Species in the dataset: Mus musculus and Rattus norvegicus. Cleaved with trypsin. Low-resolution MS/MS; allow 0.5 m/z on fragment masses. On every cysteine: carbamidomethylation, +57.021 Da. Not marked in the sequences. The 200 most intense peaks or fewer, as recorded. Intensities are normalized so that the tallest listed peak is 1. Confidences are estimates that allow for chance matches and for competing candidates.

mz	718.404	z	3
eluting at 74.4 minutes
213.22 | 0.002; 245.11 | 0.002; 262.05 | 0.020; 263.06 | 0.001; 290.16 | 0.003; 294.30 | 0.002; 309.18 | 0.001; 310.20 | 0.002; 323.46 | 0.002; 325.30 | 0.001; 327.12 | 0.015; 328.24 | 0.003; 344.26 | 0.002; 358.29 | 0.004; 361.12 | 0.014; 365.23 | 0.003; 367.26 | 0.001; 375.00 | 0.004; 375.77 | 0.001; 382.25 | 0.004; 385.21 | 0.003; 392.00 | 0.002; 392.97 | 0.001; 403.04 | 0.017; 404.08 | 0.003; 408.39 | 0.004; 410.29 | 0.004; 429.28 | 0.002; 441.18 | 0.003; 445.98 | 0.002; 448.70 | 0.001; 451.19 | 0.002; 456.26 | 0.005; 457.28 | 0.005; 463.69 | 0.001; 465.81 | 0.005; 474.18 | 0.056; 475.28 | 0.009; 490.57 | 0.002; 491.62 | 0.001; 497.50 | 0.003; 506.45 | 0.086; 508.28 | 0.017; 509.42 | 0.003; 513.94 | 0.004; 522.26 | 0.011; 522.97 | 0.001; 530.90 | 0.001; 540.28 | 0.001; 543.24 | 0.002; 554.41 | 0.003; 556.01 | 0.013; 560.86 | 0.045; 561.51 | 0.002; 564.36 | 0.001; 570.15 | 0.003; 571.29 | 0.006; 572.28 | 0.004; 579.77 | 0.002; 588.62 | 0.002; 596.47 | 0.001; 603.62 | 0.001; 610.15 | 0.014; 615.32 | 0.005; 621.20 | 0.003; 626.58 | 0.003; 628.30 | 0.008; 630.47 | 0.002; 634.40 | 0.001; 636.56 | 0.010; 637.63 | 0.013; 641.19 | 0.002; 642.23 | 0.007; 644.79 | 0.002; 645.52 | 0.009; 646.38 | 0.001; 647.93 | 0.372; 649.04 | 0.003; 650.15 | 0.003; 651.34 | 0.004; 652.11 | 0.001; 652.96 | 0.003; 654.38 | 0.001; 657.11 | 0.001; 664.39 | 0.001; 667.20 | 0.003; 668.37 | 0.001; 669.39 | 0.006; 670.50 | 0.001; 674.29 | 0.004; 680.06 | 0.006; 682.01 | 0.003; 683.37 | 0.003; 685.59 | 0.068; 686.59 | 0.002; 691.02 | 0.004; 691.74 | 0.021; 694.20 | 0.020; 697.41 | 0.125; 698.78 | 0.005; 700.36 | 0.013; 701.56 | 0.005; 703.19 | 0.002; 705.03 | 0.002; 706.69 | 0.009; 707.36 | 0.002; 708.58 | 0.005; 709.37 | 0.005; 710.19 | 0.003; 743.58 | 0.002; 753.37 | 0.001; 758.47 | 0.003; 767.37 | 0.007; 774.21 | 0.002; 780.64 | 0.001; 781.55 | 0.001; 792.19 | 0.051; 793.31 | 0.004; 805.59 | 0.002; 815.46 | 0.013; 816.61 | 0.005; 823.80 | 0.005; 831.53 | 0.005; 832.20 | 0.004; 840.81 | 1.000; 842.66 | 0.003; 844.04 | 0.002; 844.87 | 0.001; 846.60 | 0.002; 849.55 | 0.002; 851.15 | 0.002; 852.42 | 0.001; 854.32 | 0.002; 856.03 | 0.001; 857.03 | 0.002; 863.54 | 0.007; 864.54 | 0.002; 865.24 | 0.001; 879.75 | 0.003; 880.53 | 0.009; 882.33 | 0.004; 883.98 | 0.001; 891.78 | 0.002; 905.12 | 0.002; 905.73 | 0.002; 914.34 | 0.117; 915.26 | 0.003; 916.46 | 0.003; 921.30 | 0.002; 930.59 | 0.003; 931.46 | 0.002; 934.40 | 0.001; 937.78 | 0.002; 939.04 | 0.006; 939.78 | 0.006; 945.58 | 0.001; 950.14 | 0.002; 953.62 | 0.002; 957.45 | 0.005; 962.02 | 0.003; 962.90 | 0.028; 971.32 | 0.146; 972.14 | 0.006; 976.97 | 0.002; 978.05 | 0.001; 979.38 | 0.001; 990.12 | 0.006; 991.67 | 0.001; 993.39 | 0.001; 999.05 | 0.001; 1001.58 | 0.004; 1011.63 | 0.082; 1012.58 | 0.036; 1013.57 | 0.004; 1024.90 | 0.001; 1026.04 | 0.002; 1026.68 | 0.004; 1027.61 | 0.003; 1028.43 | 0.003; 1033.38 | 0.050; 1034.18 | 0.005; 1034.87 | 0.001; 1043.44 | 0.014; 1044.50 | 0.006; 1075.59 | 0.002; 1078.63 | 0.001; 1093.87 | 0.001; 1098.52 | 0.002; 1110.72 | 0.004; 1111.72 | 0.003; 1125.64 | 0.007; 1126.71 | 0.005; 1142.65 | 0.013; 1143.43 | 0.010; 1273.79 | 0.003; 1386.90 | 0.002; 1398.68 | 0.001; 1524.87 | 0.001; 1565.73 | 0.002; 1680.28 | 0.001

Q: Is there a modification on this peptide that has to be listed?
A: Yes, namely oxidation on M4.

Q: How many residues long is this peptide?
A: A total of 19 residues.

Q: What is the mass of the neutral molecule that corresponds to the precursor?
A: 2152.190 Da = 3 × (m/z − 1.00728).

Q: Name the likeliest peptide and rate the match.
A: VLNM[Oxidation]PPVIYVPVGIHGYIR (near certain)

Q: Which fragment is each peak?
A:
- y15++, 840.81
- y17+++, 647.93
- y17++, 971.32
- y8 or y16++, 914.34
- y9++, 506.45
- y9, 1011.63
- b4, 474.18
- y14++, 792.19
- y15+++, 560.86
- y9 isotope, 1012.58
- y12++, 694.20
- b4 isotope, 475.28

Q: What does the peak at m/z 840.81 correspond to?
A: m/z 840.81 is due to y15++, that is, the last 15 residues (PPVIYVPVGIHGYIR), charge 2+.

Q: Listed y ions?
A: y9, y12, y14, y15 and y17.